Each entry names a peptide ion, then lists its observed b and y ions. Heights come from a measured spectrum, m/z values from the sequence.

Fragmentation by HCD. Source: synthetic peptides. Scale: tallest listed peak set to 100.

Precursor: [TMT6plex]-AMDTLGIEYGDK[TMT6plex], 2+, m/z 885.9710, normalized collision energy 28
301.207|24.0 <b1>; 376.276|100.0 <y1>; 432.248|16.0 <b2>; 491.303|7.0 <y2>; 547.275|89.0 <b3>; 548.324|12.0 <y3>;
648.322|22.0 <b4>; 711.387|31.0 <y4>; 761.406|27.0 <b5>; 818.428|19.0 <b6>; 840.430|27.0 <y5>; 931.512|23.0 <b7>;
953.514|8.0 <y6>; 1010.536|30.0 <y7>; 1060.555|20.0 <b8>; 1123.620|10.0 <y8>; 1223.618|7.0 <b9>; 1224.667|38.0 <y9>;
1280.639|2.0 <b10>; 1339.694|6.0 <y10>; 1395.666|26.0 <b11>; 1470.735|5.0 <y11>

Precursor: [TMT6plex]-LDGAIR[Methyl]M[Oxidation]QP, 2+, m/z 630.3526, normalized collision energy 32
116.071|12.0 <y1>; 244.129|3.0 <y2>; 343.254|32.0 <b1>; 391.165|8.0 <y3>; 435.274|25.0 <b6^2>; 458.281|100.0 <b2>;
508.792|15.0 <b7^2>; 515.303|5.0 <b3>; 572.821|39.0 <b8^2>; 586.340|26.0 <b4>; 699.424|40.0 <b5>; 802.424|45.0 <y7>;
869.541|4.0 <b6>; 917.451|17.0 <y8>

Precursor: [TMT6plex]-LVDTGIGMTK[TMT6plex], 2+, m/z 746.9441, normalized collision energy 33
343.254|70.0 <b1>; 376.276|70.0 <y1>; 442.323|40.0 <b2>; 477.323|20.0 <y2>; 557.350|100.0 <b3>; 658.397|20.0 <b4>;
665.385|60.0 <y4>; 715.419|30.0 <b5>; 828.503|30.0 <b6>; 835.491|30.0 <y6>; 885.524|10.0 <b7>; 936.539|70.0 <y7>;
1016.565|10.0 <b8>; 1051.566|40.0 <y8>; 1117.612|20.0 <b9>; 1150.634|30.0 <y9>

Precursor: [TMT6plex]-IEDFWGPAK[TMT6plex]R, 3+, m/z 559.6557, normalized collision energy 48
175.119|54.0 <y1>; 343.254|28.0 <b1>; 350.737|8.0 <y4^2>; 379.248|8.0 <y5^2>; 472.297|26.0 <b2>; 532.377|1.0 <y2>;
545.822|15.0 <y7^2>; 587.324|100.0 <b3>; 667.856|3.0 <y9^2>; 700.467|4.0 <y4>; 734.392|15.0 <b4>; 757.488|11.0 <y5>;
920.472|2.0 <b5>; 943.568|4.0 <y6>; 977.493|5.0 <b6>; 1090.636|2.0 <y7>

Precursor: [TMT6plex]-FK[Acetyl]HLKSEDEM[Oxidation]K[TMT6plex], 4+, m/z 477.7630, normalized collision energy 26
262.159|22.0 <y2^2>; 326.681|7.0 <y3^2>; 338.210|1.0 <b6^3>; 376.276|100.0 <y1>; 381.224|5.0 <b7^3>; 384.194|3.0 <y4^2>;
419.566|28.0 <b8^3>; 462.580|28.0 <b9^3>; 463.295|22.0 <b5^2>; 506.811|7.0 <b6^2>; 511.592|19.0 <b10^3>; 523.311|21.0 <y2>;
571.332|14.0 <b7^2>; 628.845|53.0 <b8^2>; 652.354|3.0 <y3>; 681.350|1.0 <y9^2>; 693.367|48.0 <b9^2>

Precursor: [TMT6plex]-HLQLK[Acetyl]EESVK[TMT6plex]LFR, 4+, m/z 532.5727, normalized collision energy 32
175.119|6.0 <y1>; 184.118|1.0 <b1^2>; 240.660|2.0 <b2^2>; 304.690|51.0 <b3^2>; 322.187|2.0 <y2>; 361.232|8.0 <b4^2>;
367.229|27.0 <b1>; 396.768|4.0 <y4^2>; 435.271|1.0 <y3>; 446.284|16.0 <b5^2>; 469.612|10.0 <y9^3>; 480.313|27.0 <b2>;
489.819|19.0 <y6^2>; 507.306|10.0 <y10^3>; 510.806|6.0 <b6^2>; 549.993|2.0 <y11^3>; 554.340|37.0 <y7^2>; 565.006|2.0 <b10^3>;
575.327|3.0 <b7^2>; 587.687|3.0 <y12^3>; 608.372|24.0 <b3>; 618.861|100.0 <y8^2>; 703.914|72.0 <y9^2>; 721.456|16.0 <b4>;
760.456|55.0 <y10^2>; 824.485|5.0 <y11^2>; 891.561|2.0 <b5>

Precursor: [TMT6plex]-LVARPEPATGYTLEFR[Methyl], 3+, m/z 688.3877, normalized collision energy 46
189.135|100.0 <y1>; 335.234|14.0 <b4^2>; 336.203|92.0 <y2>; 343.254|77.0 <b1>; 383.760|3.0 <b5^2>; 442.323|78.0 <b2>;
448.282|20.0 <b6^2>; 465.246|6.0 <y3>; 496.808|3.0 <b7^2>; 513.360|38.0 <b3>; 532.327|4.0 <b8^2>; 536.277|4.0 <y9^2>;
578.330|9.0 <y4>; 582.851|6.0 <b9^2>; 611.361|31.0 <b10^2>; 669.461|3.0 <b4>; 679.377|28.0 <y5>; 692.893|13.0 <b11^2>;
743.417|7.0 <b12^2>; 842.441|4.0 <y6>; 895.556|3.0 <b6>; 899.462|10.0 <y7>; 1000.510|8.0 <y8>; 1071.547|6.0 <y9>;
1168.600|14.0 <y10>; 1221.715|4.0 <b10>; 1394.695|7.0 <y12>

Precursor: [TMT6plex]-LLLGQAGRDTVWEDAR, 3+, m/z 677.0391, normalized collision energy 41
175.119|23.0 <y1>; 246.156|100.0 <y2>; 343.254|19.0 <b1>; 361.183|6.0 <y3>; 456.338|20.0 <b2>; 490.226|2.0 <y4>;
519.835|2.0 <b8^2>; 569.422|12.0 <b3>; 577.348|5.0 <b9^2>; 626.444|8.0 <b4>; 627.872|5.0 <b10^2>; 676.305|7.0 <y5>;
677.406|9.0 <b11^2>; 730.847|1.0 <y13^2>; 754.502|7.0 <b5>; 770.446|2.0 <b12^2>; 775.373|3.0 <y6>; 787.390|2.0 <y14^2>;
825.540|3.0 <b6>; 834.967|2.0 <b13^2>; 843.932|2.0 <y15^2>; 876.421|7.0 <y7>; 882.561|2.0 <b7>; 892.481|9.0 <b14^2>;
927.999|1.0 <b15^2>; 991.448|5.0 <y8>

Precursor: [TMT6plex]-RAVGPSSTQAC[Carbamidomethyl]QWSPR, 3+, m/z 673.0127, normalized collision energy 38
175.119|6.0 <y1>; 193.639|2.0 <b1^2>; 229.158|1.0 <b2^2>; 272.172|10.0 <y2>; 307.203|3.0 <b4^2>; 355.729|3.0 <b5^2>;
359.204|10.0 <y3>; 386.271|1.0 <b1>; 399.245|4.0 <b6^2>; 417.190|1.0 <y6^2>; 442.761|5.0 <b7^2>; 493.285|7.0 <b8^2>;
545.283|10.0 <y4>; 556.377|2.0 <b3>; 557.314|19.0 <b9^2>; 592.833|9.0 <b10^2>; 613.398|2.0 <b4>; 673.342|100.0 <y5>;
736.878|8.0 <b12^2>; 797.483|1.0 <b6>; 829.917|2.0 <b13^2>; 833.372|14.0 <y6>; 873.433|2.0 <b14^2>; 884.515|1.0 <b7>;
904.409|16.0 <y7>; 921.960|1.0 <b15^2>; 985.563|2.0 <b8>; 1032.468|6.0 <y8>; 1113.621|1.0 <b9>; 1133.516|2.0 <y9>;
1220.548|2.0 <y10>

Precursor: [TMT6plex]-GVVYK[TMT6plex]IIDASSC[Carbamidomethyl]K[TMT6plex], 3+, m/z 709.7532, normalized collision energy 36
287.192|3.9 <b1>; 376.276|13.7 <y1>; 386.260|9.8 <b2>; 485.328|5.9 <b3>; 503.328|13.7 <b5^2>; 536.306|3.9 <y2>;
559.871|11.8 <b6^2>; 616.413|9.8 <b7^2>; 623.338|5.9 <y3>; 648.392|3.9 <b4>; 673.926|41.2 <b8^2>; 709.445|100.0 <b9^2>;
740.434|2.0 <y9^2>; 752.961|3.9 <b10^2>; 781.408|29.4 <y5>; 821.966|5.9 <y10^2>; 871.500|5.9 <y11^2>; 896.435|13.7 <y6>;
921.034|2.0 <y12^2>; 1009.519|11.8 <y7>; 1122.603|5.9 <y8>; 1346.845|2.0 <b8>

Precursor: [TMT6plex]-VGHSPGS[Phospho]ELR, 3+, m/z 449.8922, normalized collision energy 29
175.119|8.0 <y1>; 262.163|22.0 <b3^2>; 288.203|7.0 <y2>; 305.679|19.0 <b4^2>; 329.239|1.0 <b1>; 369.663|18.0 <y6^2>;
386.260|8.0 <b2>; 413.179|4.0 <y7^2>; 417.246|100.0 <y3>; 523.319|11.0 <b3>; 610.351|9.0 <b4>; 738.318|4.0 <y6>

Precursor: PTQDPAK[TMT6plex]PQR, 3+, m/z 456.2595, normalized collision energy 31
175.119|11.0 <y1>; 199.108|8.0 <b2>; 327.166|1.0 <b3>; 379.248|1.0 <y4^2>; 400.230|7.0 <y3>; 414.766|1.0 <y5^2>;
442.193|6.0 <b4>; 463.293|100.0 <y6^2>; 520.806|13.0 <y7^2>; 584.835|25.0 <y8^2>; 635.359|42.0 <y9^2>; 925.578|2.0 <y6>

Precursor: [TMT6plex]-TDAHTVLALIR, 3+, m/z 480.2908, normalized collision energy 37
175.119|32.0 <y1>; 288.203|4.0 <y2>; 327.674|47.0 <b4^2>; 331.218|3.0 <b1>; 378.198|38.0 <b5^2>; 401.287|9.0 <y3>;
427.732|7.0 <b6^2>; 446.245|87.0 <b2>; 461.795|2.0 <y8^2>; 472.324|38.0 <y4>; 484.274|7.0 <b7^2>; 497.314|1.0 <y9^2>;
517.282|100.0 <b3>; 519.793|3.0 <b8^2>; 585.408|77.0 <y5>; 654.341|10.0 <b4>; 684.477|43.0 <y6>; 755.389|1.0 <b5>;
785.524|41.0 <y7>; 922.583|1.0 <y8>